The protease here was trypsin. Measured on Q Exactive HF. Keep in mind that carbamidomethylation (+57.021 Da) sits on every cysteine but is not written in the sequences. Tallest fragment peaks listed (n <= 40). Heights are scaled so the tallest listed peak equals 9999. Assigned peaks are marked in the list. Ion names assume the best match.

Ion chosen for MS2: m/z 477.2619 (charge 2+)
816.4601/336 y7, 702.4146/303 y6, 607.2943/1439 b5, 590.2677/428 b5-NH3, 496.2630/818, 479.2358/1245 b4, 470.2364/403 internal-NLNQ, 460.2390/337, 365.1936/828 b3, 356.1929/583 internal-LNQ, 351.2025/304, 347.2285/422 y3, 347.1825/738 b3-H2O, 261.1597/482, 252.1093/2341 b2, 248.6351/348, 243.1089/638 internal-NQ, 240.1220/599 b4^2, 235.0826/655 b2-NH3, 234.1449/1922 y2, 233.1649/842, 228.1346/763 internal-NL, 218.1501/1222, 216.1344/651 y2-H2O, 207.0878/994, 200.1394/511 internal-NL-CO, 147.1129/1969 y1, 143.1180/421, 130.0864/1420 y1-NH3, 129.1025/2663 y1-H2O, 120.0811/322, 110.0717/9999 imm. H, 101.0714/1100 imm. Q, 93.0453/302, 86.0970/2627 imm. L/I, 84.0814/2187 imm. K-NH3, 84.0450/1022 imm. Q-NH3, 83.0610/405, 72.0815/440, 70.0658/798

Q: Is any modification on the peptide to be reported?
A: No reportable modification.

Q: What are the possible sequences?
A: HNLNQLSK
Certainty: very high
Other candidates: none close

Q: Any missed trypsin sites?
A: Count: 0.

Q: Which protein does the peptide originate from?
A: DNA repair protein Rad50 (EQ90_10465, A0A2C9TJZ8), residues 227 to 234 (not unique: other genes encoding it, 20).

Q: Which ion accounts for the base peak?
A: You are looking at imm. H at m/z 110.0717, which corresponds to the immonium ion of histidine.